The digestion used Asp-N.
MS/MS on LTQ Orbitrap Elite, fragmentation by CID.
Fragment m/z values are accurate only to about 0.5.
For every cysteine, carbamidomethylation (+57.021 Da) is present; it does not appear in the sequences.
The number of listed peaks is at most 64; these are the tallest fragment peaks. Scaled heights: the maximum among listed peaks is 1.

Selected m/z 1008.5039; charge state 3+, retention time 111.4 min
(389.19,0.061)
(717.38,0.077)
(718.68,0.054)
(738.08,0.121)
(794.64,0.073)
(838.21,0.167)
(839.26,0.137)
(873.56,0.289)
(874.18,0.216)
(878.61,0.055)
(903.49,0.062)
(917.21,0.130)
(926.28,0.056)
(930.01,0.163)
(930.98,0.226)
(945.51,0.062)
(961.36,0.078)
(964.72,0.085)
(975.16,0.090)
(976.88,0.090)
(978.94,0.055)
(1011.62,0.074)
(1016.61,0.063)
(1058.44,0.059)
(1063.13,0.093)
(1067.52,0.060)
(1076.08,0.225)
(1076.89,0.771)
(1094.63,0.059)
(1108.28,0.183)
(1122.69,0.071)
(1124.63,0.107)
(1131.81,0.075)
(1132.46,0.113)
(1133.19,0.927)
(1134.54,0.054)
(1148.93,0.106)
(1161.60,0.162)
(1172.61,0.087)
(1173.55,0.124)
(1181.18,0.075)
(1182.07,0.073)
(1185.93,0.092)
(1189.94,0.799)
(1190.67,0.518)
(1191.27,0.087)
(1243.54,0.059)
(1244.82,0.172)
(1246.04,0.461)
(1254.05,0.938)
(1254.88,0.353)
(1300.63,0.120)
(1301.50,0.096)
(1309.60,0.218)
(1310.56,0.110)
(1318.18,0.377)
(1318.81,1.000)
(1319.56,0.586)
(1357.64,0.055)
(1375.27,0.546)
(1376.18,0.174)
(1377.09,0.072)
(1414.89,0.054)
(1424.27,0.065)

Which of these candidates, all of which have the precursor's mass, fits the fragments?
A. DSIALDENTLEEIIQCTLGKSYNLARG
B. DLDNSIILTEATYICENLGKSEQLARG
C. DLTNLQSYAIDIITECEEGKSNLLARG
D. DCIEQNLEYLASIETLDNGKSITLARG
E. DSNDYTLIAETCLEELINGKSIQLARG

D
How many b and y ions match? 3 for A, 6 for B, 3 for C, 16 for D and 3 for E.

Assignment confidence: confident, 99%
Fragment assignments: 1254.05 -> b22++ or y23++, 1189.94 -> y22++, 1318.18 -> y24++, 873.56 -> y17++ or b7, 1076.08 -> y20++, 1244.82 -> y12 or y23-H2O++, 838.21 -> y16++, 930.01 -> y18++, 917.21 -> y25+++, 738.08 -> y14++, 1132.46 -> y21++, 717.38 -> y7, 1131.81 -> y11, 1011.62 -> y19++, 794.64 -> y15++, 1016.61 -> y10, 389.19 -> b3